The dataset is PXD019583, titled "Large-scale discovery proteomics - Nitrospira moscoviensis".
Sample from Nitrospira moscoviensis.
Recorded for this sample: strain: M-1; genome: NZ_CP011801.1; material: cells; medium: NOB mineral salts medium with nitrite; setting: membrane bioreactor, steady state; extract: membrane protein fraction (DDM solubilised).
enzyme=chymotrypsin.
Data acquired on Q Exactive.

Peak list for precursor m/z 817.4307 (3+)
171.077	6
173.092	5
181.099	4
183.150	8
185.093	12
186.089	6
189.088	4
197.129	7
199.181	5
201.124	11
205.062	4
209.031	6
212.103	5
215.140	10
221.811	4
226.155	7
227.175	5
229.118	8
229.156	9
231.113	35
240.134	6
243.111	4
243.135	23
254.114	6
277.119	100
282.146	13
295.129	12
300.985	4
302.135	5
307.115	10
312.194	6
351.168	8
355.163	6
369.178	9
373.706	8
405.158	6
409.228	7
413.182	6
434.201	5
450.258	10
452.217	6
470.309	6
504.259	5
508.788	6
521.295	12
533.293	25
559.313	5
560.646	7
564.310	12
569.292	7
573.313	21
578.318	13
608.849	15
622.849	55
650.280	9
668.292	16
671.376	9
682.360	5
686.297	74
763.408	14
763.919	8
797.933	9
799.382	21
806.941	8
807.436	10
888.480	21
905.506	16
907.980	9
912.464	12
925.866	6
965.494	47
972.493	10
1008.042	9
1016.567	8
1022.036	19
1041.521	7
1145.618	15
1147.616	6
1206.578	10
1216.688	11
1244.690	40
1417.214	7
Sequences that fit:
1. GRVHAGPAAAKEVPPSSTTDLIEF, 0.99
Modifications: none; Theoretical neutral mass: 2449.2601 Da; Species: Nitrospira moscoviensis; Observed mass: 2449.270 Da; Specificity: one end was not made by the enzyme
Fragment assignments: {"171.077": "ST-H2O internal", "185.093": "PS internal", "189.088": "ST internal", "197.129": "VP internal", "199.181": "LI-CO internal", "201.124": "EV-CO internal", "215.140": "IE-CO internal", "227.175": "LI internal", "229.118": "EV internal", "240.134": "PAA internal", "243.135": "IE internal", "277.119": "y2-H2O", "282.146": "PPS internal", "295.129": "y2", "369.178": "PPSS internal", "373.706": "b8++", "409.228": "b9++", "450.258": "b4", "508.788": "b11++", "521.295": "b5", "564.310": "b12-H2O++", "573.313": "b12++", "578.318": "b6", "622.849": "b13++", "671.376": "b14++", "763.408": "b16++", "797.933": "b17-H2O++", "806.941": "b17++", "807.436": "b17++ M+1", "888.480": "b10", "907.980": "b19++", "965.494": "b20++", "1016.567": "b11", "1022.036": "b21++", "1145.618": "b12", "1206.578": "y11", "1216.688": "a13", "1244.690": "b13"}